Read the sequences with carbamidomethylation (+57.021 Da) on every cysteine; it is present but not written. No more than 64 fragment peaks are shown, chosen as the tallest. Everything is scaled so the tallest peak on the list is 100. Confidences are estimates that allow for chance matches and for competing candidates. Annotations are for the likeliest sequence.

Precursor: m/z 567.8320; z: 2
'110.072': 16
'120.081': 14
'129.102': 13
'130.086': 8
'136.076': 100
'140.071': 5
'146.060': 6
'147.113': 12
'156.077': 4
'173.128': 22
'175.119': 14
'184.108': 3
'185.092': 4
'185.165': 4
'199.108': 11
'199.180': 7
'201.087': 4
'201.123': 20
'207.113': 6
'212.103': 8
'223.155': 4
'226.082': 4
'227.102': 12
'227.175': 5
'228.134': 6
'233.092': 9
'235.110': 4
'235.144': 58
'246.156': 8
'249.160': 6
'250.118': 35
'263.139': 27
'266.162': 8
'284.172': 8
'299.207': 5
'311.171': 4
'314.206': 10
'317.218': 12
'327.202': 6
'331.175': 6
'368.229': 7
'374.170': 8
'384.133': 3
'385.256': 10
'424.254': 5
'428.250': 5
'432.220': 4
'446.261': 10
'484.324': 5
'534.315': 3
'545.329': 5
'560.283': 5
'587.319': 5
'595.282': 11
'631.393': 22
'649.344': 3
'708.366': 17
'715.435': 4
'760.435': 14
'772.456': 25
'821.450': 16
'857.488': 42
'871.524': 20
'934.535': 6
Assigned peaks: 136.076 = imm(Y); 173.128 = a2; 201.123 = b2; 708.366 = y6; 821.450 = y7; 175.119 = y1; 595.282 = y5; 314.206 = b3; 246.156 = y2; 934.535 = y8; 432.220 = y4
ID: SLIIIYGEAR (confidence 95%)
Mods: none
Precursor error: +4.4 ppm
Matched intensity: 29%
Bonds covered: 7 of 9
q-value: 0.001
Source protein: Alpha-ketoglutarate-dependent dioxygenase alkB homolog 4 isoform X1 (LOC118266777, A0A9R0D0S6)
Location: 253-262
Species: Spodoptera frugiperda
Observed mass: 1133.649 Da
Further peaks fit a co-eluting peptide: VYVGGLVEGIK [z=2] - 147.113 = y1; 263.139 = b2; 317.218 = y3; 446.261 = y4; 545.329 = y5; 715.435 = y7; 772.456 = y8; 871.524 = y9

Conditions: The study's record names Spodoptera frugiperda and Trichoplusia ni. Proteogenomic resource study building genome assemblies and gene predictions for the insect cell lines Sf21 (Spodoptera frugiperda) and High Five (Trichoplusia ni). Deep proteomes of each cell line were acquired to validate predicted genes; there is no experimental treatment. Conditions of this sample: strain: Sf21; material: cells; extract: tryptic peptides, high pH reversed-phase prefractionated; method: MaxQuant Andromeda peak list, HCD FTMS. Protein cleavage by trypsin. Where isotope peaks gave a fragment's charge, it was converted to its singly charged m/z.